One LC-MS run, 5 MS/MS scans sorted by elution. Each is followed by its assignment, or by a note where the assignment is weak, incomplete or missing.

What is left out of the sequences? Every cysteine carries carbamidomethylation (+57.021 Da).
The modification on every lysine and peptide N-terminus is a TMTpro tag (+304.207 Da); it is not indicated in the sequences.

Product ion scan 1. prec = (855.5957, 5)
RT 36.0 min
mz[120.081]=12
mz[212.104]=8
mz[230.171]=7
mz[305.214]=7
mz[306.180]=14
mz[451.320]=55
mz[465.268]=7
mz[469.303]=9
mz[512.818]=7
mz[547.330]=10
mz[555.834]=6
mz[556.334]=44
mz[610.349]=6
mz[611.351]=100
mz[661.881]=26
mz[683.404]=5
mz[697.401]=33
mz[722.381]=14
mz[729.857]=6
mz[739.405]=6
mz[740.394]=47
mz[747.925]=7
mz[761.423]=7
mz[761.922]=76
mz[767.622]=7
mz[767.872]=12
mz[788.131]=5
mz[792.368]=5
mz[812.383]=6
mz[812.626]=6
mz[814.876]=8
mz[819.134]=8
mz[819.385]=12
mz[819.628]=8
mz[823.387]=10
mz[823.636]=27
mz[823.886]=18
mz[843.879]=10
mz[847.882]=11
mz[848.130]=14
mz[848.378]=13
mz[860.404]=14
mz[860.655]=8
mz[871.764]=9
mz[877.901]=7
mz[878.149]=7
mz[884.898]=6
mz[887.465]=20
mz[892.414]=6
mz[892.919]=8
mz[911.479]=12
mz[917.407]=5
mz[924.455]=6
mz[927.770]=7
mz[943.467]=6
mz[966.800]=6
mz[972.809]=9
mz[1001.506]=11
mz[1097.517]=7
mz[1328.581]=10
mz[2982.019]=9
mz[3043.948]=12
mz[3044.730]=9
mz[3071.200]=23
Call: KAESSPNAEPSDEGNSREHS[Phospho]AGSCTNFQCK
Chance of being right: 0.35
Runners-up: KAESSPNAEPSDEGNS[Phospho]REHSAGSCTNFQCK (prob. 0.25); KAESSPNAEPSDEGNSREHSAGS[Phospho]CTNFQCK (prob. 0.15); KAESSPNAEPSDEGNSREHSAGSCT[Phospho]NFQCK (prob. 0.10)
The site of the modification is ambiguous.
Protein: SPARC-like protein 1 (Sparcl1, P70663)
Fragment annotation (best match):
mz[120.081]=12 imm F
mz[212.104]=8 int PN
mz[230.171]=7 ?
mz[305.214]=7 whole tag
mz[306.180]=14 y2++
mz[451.320]=55 y1+
mz[465.268]=7 ?
mz[469.303]=9 b3++
mz[512.818]=7 b4++
mz[547.330]=10 b5-H2O++
mz[555.834]=6 ?
mz[556.334]=44 b5++
mz[610.349]=6 ?
mz[611.351]=100 y2+
mz[661.881]=26 b7++
mz[683.404]=5 ?
mz[697.401]=33 b8++
mz[722.381]=14 y3-NH3+
mz[729.857]=6 ?
mz[739.405]=6 y3+
mz[740.394]=47 ?
mz[747.925]=7 ?
mz[761.423]=7 ?
mz[761.922]=76 b9++
mz[767.622]=7 ?
mz[767.872]=12 ?
mz[788.131]=5 ?
mz[792.368]=5 ?
mz[812.383]=6 ?
mz[812.626]=6 ?
mz[814.876]=8 ?
mz[819.134]=8 ?
mz[819.385]=12 ?
mz[819.628]=8 ?
mz[823.387]=10 ?
mz[823.636]=27 ?
mz[823.886]=18 ?
mz[843.879]=10 ?
mz[847.882]=11 ?
mz[848.130]=14 ?
mz[848.378]=13 ?
mz[860.404]=14 ?
mz[860.655]=8 ?
mz[871.764]=9 ?
mz[877.901]=7 ?
mz[878.149]=7 ?
mz[884.898]=6 ?
mz[887.465]=20 ?
mz[892.414]=6 ?
mz[892.919]=8 ?
mz[911.479]=12 b12++
mz[917.407]=5 ?
mz[924.455]=6 ?
mz[927.770]=7 ?
mz[943.467]=6 ?
mz[966.800]=6 ?
mz[972.809]=9 ?
mz[1001.506]=11 ?
mz[1097.517]=7 ?
mz[1328.581]=10 ?
mz[2982.019]=9 ?
mz[3043.948]=12 ?
mz[3044.730]=9 ?
mz[3071.200]=23 ?

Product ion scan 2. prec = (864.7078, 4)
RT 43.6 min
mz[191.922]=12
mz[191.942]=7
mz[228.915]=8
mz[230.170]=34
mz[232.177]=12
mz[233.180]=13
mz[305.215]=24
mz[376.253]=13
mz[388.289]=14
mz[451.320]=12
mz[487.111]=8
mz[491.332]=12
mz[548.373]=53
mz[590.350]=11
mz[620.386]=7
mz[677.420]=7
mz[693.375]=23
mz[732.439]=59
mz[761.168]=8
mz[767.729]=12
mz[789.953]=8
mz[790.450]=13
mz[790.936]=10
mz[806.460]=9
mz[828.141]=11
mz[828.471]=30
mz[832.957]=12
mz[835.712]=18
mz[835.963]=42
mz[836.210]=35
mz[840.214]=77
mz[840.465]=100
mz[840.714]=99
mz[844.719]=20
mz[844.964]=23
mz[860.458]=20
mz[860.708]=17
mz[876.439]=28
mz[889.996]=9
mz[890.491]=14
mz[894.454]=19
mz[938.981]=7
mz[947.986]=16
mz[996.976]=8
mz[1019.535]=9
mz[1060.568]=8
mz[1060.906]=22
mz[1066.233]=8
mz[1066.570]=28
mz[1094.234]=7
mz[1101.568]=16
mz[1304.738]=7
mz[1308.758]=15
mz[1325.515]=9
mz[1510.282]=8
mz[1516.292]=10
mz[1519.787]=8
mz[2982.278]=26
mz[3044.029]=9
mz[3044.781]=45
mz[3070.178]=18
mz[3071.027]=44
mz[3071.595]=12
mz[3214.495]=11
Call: ATTDNSPS[Phospho]SKAEDGPAKEEPK
Chance of being right: 0.45
Runners-up: ATTDNSPSS[Phospho]KAEDGPAKEEPK (prob. 0.35); ATTDNS[Phospho]PSSKAEDGPAKEEPK (prob. 0.20)
The site of the modification is ambiguous.
Protein: Neuromodulin (Gap43, P06837)
Fragment annotation (best match):
mz[191.922]=12 ?
mz[191.942]=7 ?
mz[228.915]=8 ?
mz[230.170]=34 ?
mz[232.177]=12 ?
mz[233.180]=13 ?
mz[305.215]=24 whole tag
mz[376.253]=13 b1+
mz[388.289]=14 ?
mz[451.320]=12 y1+
mz[487.111]=8 ?
mz[491.332]=12 ?
mz[548.373]=53 y2+
mz[590.350]=11 ?
mz[620.386]=7 ?
mz[677.420]=7 y3+
mz[693.375]=23 b4+
mz[732.439]=59 y8++
mz[761.168]=8 ?
mz[767.729]=12 ?
mz[789.953]=8 y9++
mz[790.450]=13 y9++ isotope
mz[790.936]=10 ?
mz[806.460]=9 y4+
mz[828.141]=11 ?
mz[828.471]=30 ?
mz[832.957]=12 ?
mz[835.712]=18 ?
mz[835.963]=42 ?
mz[836.210]=35 ?
mz[840.214]=77 precursor-H3PO4++++
mz[840.465]=100 precursor-H3PO4++++ isotope
mz[840.714]=99 precursor-H3PO4++++ 2nd isotope
mz[844.719]=20 ?
mz[844.964]=23 ?
mz[860.458]=20 precursor-NH3++++
mz[860.708]=17 precursor-NH3++++ isotope
mz[876.439]=28 b6-H2O+
mz[889.996]=9 y11++
mz[890.491]=14 y11++ isotope
mz[894.454]=19 b6+
mz[938.981]=7 ?
mz[947.986]=16 b13-H3PO4++
mz[996.976]=8 b13++
mz[1019.535]=9 ?
mz[1060.568]=8 ?
mz[1060.906]=22 ?
mz[1066.233]=8 ?
mz[1066.570]=28 ?
mz[1094.234]=7 ?
mz[1101.568]=16 ?
mz[1304.738]=7 ?
mz[1308.758]=15 ?
mz[1325.515]=9 ?
mz[1510.282]=8 ?
mz[1516.292]=10 ?
mz[1519.787]=8 ?
mz[2982.278]=26 ?
mz[3044.029]=9 ?
mz[3044.781]=45 ?
mz[3070.178]=18 ?
mz[3071.027]=44 ?
mz[3071.595]=12 ?
mz[3214.495]=11 ?

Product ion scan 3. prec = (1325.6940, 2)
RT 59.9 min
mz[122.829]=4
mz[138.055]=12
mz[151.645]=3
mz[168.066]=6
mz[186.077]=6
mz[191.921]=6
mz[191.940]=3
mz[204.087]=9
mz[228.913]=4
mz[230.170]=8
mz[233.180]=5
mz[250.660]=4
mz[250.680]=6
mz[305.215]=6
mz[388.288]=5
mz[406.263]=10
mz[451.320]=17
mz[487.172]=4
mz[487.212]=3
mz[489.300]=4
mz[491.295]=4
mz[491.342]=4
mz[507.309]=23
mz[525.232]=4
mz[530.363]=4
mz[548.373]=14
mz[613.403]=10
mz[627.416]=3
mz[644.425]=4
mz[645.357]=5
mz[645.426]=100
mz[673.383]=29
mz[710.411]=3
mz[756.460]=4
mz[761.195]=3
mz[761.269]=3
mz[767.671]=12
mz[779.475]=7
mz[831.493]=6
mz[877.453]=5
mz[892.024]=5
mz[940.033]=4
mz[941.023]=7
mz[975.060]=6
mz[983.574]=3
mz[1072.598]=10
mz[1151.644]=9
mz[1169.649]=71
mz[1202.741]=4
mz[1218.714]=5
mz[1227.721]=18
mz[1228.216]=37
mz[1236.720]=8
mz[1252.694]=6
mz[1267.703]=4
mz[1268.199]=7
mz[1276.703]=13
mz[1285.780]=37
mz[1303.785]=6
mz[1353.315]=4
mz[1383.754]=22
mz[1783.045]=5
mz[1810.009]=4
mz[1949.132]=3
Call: TTPS[Phospho]PKT[Phospho]PPGSGEPPK
Chance of being right: 0.95
Runners-up: none close
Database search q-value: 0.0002
Protein: Microtubule-associated protein tau (Mapt, P10637)
Fragment annotation:
mz[122.829]=4 ?
mz[138.055]=12 ?
mz[151.645]=3 ?
mz[168.066]=6 ?
mz[186.077]=6 ?
mz[191.921]=6 ?
mz[191.940]=3 ?
mz[204.087]=9 ?
mz[228.913]=4 ?
mz[230.170]=8 ?
mz[233.180]=5 ?
mz[250.660]=4 ?
mz[250.680]=6 ?
mz[305.215]=6 whole tag
mz[388.288]=5 ?
mz[406.263]=10 b1+
mz[451.320]=17 y1+
mz[487.172]=4 ?
mz[487.212]=3 ?
mz[489.300]=4 b2-H2O+
mz[491.295]=4 ?
mz[491.342]=4 ?
mz[507.309]=23 b2+
mz[525.232]=4 int PPGSGE
mz[530.363]=4 y2-H2O+
mz[548.373]=14 y2+
mz[613.403]=10 ?
mz[627.416]=3 y3-H2O+
mz[644.425]=4 ?
mz[645.357]=5 ?
mz[645.426]=100 y3+
mz[673.383]=29 b4-H3PO4+
mz[710.411]=3 ?
mz[756.460]=4 y4-H2O+
mz[761.195]=3 ?
mz[761.269]=3 ?
mz[767.671]=12 ?
mz[779.475]=7 ?
mz[831.493]=6 y5+
mz[877.453]=5 ?
mz[892.024]=5 ?
mz[940.033]=4 ?
mz[941.023]=7 ?
mz[975.060]=6 ?
mz[983.574]=3 ?
mz[1072.598]=10 y8+
mz[1151.644]=9 y9-H2O+
mz[1169.649]=71 y9+
mz[1202.741]=4 b6-H3PO4+
mz[1218.714]=5 ?
mz[1227.721]=18 ?
mz[1228.216]=37 ?
mz[1236.720]=8 ?
mz[1252.694]=6 y10-H3PO4+
mz[1267.703]=4 ?
mz[1268.199]=7 ?
mz[1276.703]=13 precursor-H3PO4++
mz[1285.780]=37 ?
mz[1303.785]=6 ?
mz[1353.315]=4 ?
mz[1383.754]=22 b7-H3PO4+
mz[1783.045]=5 ?
mz[1810.009]=4 ?
mz[1949.132]=3 ?

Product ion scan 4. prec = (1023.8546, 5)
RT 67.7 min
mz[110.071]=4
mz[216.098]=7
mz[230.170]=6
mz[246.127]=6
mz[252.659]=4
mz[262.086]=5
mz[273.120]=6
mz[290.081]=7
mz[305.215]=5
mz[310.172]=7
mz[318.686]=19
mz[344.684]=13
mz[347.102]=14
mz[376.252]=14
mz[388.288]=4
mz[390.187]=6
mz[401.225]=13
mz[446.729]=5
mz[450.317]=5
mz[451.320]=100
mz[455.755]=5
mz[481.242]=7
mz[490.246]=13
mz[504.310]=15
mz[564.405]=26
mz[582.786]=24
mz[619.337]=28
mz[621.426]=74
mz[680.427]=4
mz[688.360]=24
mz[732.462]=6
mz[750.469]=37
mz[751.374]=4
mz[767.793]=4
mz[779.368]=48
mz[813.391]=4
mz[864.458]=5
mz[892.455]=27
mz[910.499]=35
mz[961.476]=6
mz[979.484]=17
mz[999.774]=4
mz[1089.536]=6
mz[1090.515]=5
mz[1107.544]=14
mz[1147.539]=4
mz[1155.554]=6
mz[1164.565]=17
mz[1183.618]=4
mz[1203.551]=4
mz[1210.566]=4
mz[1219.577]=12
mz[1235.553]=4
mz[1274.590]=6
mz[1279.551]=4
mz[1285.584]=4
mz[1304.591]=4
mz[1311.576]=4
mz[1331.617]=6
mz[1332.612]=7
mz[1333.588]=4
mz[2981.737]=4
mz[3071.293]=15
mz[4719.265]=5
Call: AQDCISQGPSPTPTHGYAHQPPLM[Oxidation]HS[Phospho]ESM[Oxidation]EEDCLCEGLK
Chance of being right: 0.40
Runners-up: AQDCISQGPSPTPTHGYAHQPPLM[Oxidation]HSES[Phospho]M[Oxidation]EEDCLCEGLK (prob. 0.40); AQDCISQGPSPT[Phospho]PTHGYAHQPPLM[Oxidation]HSESM[Oxidation]EEDCLCEGLK (prob. 0.05)
The site of the modification is ambiguous.
Protein: Serine/threonine-protein kinase SIK3 (Sik3, Q6P4S6)
Fragment annotation (best match):
mz[110.071]=4 imm H
mz[216.098]=7 int SQ
mz[230.170]=6 ?
mz[246.127]=6 ?
mz[252.659]=4 ?
mz[262.086]=5 int CE-CO
mz[273.120]=6 int SQG
mz[290.081]=7 int CE
mz[305.215]=5 whole tag
mz[310.172]=7 ?
mz[318.686]=19 ?
mz[344.684]=13 ?
mz[347.102]=14 int CEG
mz[376.252]=14 b1+
mz[388.288]=4 ?
mz[390.187]=6 ?
mz[401.225]=13 ?
mz[446.729]=5 ?
mz[450.317]=5 ?
mz[451.320]=100 y1+
mz[455.755]=5 y5++
mz[481.242]=7 ?
mz[490.246]=13 ?
mz[504.310]=15 b2+
mz[564.405]=26 y2+
mz[582.786]=24 ?
mz[619.337]=28 b3+
mz[621.426]=74 y3+
mz[680.427]=4 ?
mz[688.360]=24 ?
mz[732.462]=6 y4-H2O+
mz[750.469]=37 y4+
mz[751.374]=4 a4+
mz[767.793]=4 ?
mz[779.368]=48 b4+
mz[813.391]=4 b20+++
mz[864.458]=5 a5+
mz[892.455]=27 b5+
mz[910.499]=35 y5+
mz[961.476]=6 b6-H2O+
mz[979.484]=17 b6+
mz[999.774]=4 ?
mz[1089.536]=6 b7-H2O+
mz[1090.515]=5 b7-NH3+
mz[1107.544]=14 b7+
mz[1147.539]=4 b8-NH3+
mz[1155.554]=6 b19++
mz[1164.565]=17 b8+
mz[1183.618]=4 y7+
mz[1203.551]=4 ?
mz[1210.566]=4 b20-H2O++
mz[1219.577]=12 b20++
mz[1235.553]=4 ?
mz[1274.590]=6 ?
mz[1279.551]=4 ?
mz[1285.584]=4 ?
mz[1304.591]=4 ?
mz[1311.576]=4 ?
mz[1331.617]=6 b10-NH3+
mz[1332.612]=7 b10-NH3+ isotope
mz[1333.588]=4 ?
mz[2981.737]=4 ?
mz[3071.293]=15 ?
mz[4719.265]=5 ?

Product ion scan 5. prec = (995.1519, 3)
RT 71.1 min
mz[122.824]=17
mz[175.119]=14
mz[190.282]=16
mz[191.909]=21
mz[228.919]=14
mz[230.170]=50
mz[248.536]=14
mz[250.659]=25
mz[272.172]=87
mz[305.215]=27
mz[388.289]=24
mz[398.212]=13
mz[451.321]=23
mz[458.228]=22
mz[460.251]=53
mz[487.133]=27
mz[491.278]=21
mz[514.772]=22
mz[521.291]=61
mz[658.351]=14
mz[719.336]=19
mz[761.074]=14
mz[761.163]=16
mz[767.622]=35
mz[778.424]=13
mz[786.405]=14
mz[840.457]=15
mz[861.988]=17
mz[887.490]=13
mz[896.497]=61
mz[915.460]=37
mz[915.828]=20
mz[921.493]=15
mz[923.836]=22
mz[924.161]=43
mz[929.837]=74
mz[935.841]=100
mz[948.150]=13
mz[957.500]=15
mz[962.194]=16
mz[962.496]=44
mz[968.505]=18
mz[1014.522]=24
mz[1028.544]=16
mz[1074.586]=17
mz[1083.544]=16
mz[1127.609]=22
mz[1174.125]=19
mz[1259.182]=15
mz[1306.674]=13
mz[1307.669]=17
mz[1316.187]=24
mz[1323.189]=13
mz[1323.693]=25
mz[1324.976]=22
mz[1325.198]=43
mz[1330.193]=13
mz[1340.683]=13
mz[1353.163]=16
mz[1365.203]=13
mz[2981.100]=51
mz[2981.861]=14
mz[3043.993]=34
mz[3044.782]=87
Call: TDHGAEIVY[Phospho]KS[Phospho]PVVSGDTSPR
Chance of being right: 0.80
Runners-up: TDHGAEIVYKS[Phospho]PVVS[Phospho]GDTSPR (prob. 0.15)
The site of the modification is ambiguous.
Protein: Microtubule-associated protein tau (Mapt, P10637)
Fragment annotation (best match):
mz[122.824]=17 ?
mz[175.119]=14 y1+
mz[190.282]=16 ?
mz[191.909]=21 ?
mz[228.919]=14 ?
mz[230.170]=50 ?
mz[248.536]=14 ?
mz[250.659]=25 ?
mz[272.172]=87 y2+
mz[305.215]=27 whole tag
mz[388.289]=24 ?
mz[398.212]=13 ?
mz[451.321]=23 ?
mz[458.228]=22 b6++
mz[460.251]=53 y4+
mz[487.133]=27 ?
mz[491.278]=21 ?
mz[514.772]=22 b7++
mz[521.291]=61 b2+
mz[658.351]=14 b3+
mz[719.336]=19 y7+
mz[761.074]=14 ?
mz[761.163]=16 ?
mz[767.622]=35 ?
mz[778.424]=13 ?
mz[786.405]=14 b5+
mz[840.457]=15 ?
mz[861.988]=17 ?
mz[887.490]=13 ?
mz[896.497]=61 ?
mz[915.460]=37 b6+
mz[915.828]=20 ?
mz[921.493]=15 ?
mz[923.836]=22 ?
mz[924.161]=43 ?
mz[929.837]=74 ?
mz[935.841]=100 ?
mz[948.150]=13 ?
mz[957.500]=15 ?
mz[962.194]=16 ?
mz[962.496]=44 precursor-H3PO4+++
mz[968.505]=18 ?
mz[1014.522]=24 y10+
mz[1028.544]=16 b7+
mz[1074.586]=17 ?
mz[1083.544]=16 b13++
mz[1127.609]=22 b8+
mz[1174.125]=19 ?
mz[1259.182]=15 ?
mz[1306.674]=13 ?
mz[1307.669]=17 b19-H3PO4++
mz[1316.187]=24 ?
mz[1323.189]=13 ?
mz[1323.693]=25 ?
mz[1324.976]=22 ?
mz[1325.198]=43 ?
mz[1330.193]=13 ?
mz[1340.683]=13 ?
mz[1353.163]=16 ?
mz[1365.203]=13 ?
mz[2981.100]=51 ?
mz[2981.861]=14 ?
mz[3043.993]=34 ?
mz[3044.782]=87 ?

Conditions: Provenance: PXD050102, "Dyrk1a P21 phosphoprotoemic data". The sample was taken from Mus musculus. Whole brains snap-frozen, trypsin-digested, fractionated by solid-phase extraction; phosphopeptides enriched by site-specific antibody immunoaffinity (protein A beads); LC-MS/MS on Orbitrap Fusion. Conditions of this sample: material: whole brain; time: postnatal day 21; extract: phosphopeptide immunoaffinity enrichment. The protease here was trypsin. The measurements used Orbitrap Fusion as the mass spectrometer and HCD for fragmentation.